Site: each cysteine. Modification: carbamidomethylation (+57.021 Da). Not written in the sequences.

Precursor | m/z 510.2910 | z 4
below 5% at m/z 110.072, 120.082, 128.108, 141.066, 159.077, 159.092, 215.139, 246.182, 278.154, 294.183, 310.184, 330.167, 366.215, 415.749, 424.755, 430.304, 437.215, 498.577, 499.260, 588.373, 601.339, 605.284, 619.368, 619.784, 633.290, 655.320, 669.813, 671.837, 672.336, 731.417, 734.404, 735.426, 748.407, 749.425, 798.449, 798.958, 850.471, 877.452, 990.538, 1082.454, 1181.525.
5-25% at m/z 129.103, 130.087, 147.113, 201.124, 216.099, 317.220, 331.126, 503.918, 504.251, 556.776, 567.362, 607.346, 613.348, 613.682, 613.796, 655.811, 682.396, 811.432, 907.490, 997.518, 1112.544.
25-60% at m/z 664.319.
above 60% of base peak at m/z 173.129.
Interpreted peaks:
m/z 147.113: y1+ +K
m/z 278.154: y2+ +M
m/z 619.368: y6+
m/z 310.184: y6++
m/z 748.407: y7+ +E
m/z 877.452: y8+ +E
m/z 990.538: y9+ +I
m/z 734.404: y14++
m/z 798.449: y15++ +K
m/z 613.348: y17+++ +EI
m/z 201.124: b2+ +TV
m/z 330.167: b3+ +E
m/z 129.103: y1-H2O+
m/z 130.087: y1-NH3+
m/z 173.129: a2+
m/z 110.072: imm(H)
m/z 613.682: y17+++ isotope
m/z 798.958: y15++ isotope
Top candidate: TVEIKAIGHVIEEGGVKMK (near certain)
Theoretical neutral mass: 2037.1292 Da
Explained intensity: 45%
From protein: Neuronal-specific septin-3 (SEPTIN3, Q9UH03)
Protein's organism: Homo sapiens
Measured neutral mass: 2037.135 Da
Residues the ladder does not order: T1-V2, A6-V10, G14-K17

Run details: The sample was prepared from Homo sapiens. The enzyme used for digestion was trypsin. The peptide ions were fragmented by HCD.